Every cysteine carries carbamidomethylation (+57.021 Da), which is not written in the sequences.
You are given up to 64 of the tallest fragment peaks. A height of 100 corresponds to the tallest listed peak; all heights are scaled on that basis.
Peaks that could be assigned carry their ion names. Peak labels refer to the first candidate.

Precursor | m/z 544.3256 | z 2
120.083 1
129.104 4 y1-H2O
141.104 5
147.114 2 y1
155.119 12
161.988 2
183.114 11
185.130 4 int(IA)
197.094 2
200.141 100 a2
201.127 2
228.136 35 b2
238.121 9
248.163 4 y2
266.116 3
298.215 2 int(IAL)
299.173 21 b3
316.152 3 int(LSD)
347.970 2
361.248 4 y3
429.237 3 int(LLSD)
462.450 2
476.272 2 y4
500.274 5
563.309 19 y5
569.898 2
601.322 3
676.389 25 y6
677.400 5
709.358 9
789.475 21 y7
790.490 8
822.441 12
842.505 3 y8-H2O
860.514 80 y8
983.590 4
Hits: {"NIALLSDLTK": "99%"}
PTMs: none
Formula: C48H86N12O16
Calculated monoisotopic mass: 1086.6285 Da
Precursor error: +7.5 ppm
Share of listed intensity explained: 77%
From protein: Thioredoxin-dependent peroxide reductase, mitochondrial (PRDX3, P30048)
Location: 157-166
Precursor neutral mass: 1086.637 Da

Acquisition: organism=Homo sapiens. Peptides were fragmented with HCD.